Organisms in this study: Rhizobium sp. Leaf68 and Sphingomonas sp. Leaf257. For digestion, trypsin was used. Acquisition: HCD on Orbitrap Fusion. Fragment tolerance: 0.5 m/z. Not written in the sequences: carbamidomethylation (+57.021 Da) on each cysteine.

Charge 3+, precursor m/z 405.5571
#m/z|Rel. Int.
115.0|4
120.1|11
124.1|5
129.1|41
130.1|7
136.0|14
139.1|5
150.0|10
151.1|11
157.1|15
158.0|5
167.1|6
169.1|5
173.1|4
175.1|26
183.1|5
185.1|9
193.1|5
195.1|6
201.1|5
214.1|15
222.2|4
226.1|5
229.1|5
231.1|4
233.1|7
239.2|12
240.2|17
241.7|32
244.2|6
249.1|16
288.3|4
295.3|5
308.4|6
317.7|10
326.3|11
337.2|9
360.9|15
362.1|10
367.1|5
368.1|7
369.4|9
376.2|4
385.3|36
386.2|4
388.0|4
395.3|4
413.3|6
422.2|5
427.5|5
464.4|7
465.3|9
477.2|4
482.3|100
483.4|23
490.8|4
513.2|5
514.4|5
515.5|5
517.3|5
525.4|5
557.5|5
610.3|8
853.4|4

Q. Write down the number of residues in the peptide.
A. A total of 10 residues.

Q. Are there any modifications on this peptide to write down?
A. Yes, namely oxidation on M2.

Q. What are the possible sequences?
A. TM[Oxidation]LDQKPPIR [very high]

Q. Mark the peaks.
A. 157.1 y1-H2O | 175.1 y1 | 193.1 y3(2+) | 231.1 b2-H2O | 239.2 b4(2+) | 241.7 y4(2+) | 249.1 b2 | 288.3 y2 | 385.3 y3 | 386.2 y3 iso1 | 465.3 y4-NH3 | 477.2 b4 | 482.3 y4 | 483.4 y4 iso1 | 557.5 y9(2+) | 610.3 y5 | 853.4 y7

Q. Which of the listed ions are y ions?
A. y1, y2, y3, y4, y5, y7 and y9.

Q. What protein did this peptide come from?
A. Phenylalanine--tRNA ligase alpha subunit (pheS, A0A147IWV3, Sphingomonas sanguinis), residues 188 to 197.